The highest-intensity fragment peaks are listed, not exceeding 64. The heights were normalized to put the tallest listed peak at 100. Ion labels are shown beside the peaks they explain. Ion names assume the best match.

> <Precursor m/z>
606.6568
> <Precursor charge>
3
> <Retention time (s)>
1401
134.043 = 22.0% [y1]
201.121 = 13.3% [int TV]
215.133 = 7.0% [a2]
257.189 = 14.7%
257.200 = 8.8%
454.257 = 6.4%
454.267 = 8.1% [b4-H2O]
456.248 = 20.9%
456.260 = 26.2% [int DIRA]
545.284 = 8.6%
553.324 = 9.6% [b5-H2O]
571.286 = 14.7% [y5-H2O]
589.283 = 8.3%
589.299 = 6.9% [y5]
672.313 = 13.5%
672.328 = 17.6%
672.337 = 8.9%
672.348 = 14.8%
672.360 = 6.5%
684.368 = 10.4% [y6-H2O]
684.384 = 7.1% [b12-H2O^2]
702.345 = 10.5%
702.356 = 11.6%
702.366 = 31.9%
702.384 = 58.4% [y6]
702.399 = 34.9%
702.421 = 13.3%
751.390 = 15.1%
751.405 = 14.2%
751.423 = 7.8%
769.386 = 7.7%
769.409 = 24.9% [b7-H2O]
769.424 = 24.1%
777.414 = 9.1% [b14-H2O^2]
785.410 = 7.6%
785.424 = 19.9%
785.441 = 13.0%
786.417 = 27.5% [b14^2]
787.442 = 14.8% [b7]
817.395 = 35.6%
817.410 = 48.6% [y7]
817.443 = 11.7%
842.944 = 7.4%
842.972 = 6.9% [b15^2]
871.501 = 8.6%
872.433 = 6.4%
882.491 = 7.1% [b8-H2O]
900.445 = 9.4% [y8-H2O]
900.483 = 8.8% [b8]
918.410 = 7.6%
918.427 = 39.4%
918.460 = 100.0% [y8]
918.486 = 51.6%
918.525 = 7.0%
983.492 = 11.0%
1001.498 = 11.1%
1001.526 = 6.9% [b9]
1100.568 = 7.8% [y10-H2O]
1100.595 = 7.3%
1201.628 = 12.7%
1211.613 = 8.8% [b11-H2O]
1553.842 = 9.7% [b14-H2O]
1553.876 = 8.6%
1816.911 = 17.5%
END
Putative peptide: EIKTVESITDIRADID (0.90)
Mods: none
Chemical formula: C77H132N20O30
Calculated monoisotopic mass: 1816.9418 Da
Error: +3.7 ppm
Intensity explained: 45%
Bond coverage: 7 of 15
Taxon: Homo sapiens
Order not fixed by the main ion series: E1-S7, R12-D14

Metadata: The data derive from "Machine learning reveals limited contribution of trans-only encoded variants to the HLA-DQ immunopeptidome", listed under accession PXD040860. This one is from Homo sapiens. Sample conditions: run type: fraction series; strain: IHW09060; material: HLA-homozygous B lymphoblastoid cells; medium: RPMI with 15% fetal bovine serum and sodium pyruvate; extract: HLA-DQ-bound peptides (SPVL3 antibody affinity eluate); fraction: RP-HPLC fraction 22. Proteolytic digestion was not part of the sample preparation. Instrument | TripleTOF 5600.